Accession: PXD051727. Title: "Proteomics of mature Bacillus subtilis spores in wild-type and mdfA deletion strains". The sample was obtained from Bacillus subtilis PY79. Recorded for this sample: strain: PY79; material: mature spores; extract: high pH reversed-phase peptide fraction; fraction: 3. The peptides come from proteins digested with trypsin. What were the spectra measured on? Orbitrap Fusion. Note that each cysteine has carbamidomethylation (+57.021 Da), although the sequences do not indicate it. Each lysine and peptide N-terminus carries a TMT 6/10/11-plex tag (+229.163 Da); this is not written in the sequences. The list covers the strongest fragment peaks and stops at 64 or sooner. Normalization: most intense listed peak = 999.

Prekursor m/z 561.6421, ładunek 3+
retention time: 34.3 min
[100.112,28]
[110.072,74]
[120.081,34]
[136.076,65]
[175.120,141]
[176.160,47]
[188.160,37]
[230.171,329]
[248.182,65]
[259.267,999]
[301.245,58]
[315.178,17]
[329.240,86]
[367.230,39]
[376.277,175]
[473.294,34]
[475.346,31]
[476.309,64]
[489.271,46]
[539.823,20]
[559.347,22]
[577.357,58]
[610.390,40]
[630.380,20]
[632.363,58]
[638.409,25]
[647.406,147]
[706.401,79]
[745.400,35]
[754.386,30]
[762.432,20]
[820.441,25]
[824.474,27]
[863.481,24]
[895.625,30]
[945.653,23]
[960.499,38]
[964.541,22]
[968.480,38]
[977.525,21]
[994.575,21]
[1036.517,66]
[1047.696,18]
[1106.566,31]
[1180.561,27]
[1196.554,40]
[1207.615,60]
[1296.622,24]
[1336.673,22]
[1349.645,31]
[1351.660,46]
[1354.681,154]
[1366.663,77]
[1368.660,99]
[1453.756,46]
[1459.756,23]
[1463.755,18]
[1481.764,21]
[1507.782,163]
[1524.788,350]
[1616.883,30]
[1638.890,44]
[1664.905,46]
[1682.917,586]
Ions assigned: {"y1": 175.12, "y3": 647.41, "y4": 762.43, "y5": 863.48, "y6": 977.53, "y7": 1106.57, "y8": 1207.62, "y9": 1354.68, "b1": 329.24, "b2": 476.31, "b3": 577.36, "b4": 706.40, "b5": 820.44, "b7": 1036.52, "y3-NH3": 630.38, "y4-NH3": 745.40, "y6-NH3": 960.50, "y9-H2O": 1336.67, "b3-H2O": 559.35, "a1": 301.25, "parent": 1682.92, "Imm-F": 120.08, "whole tag": 230.17}
Candidate sequences:
  VFTENTDKDR: near certain
Modifications: only the fixed ones
Backbone bonds with an ion: 8 of 9
Source protein: Uncharacterized oxidoreductase YcsN (ycsN, P42972)
Position in protein: 217-226
Taxon: Bacillus subtilis
Measured neutral mass: 1681.904 Da
Order not fixed by the main ion series: K8-D9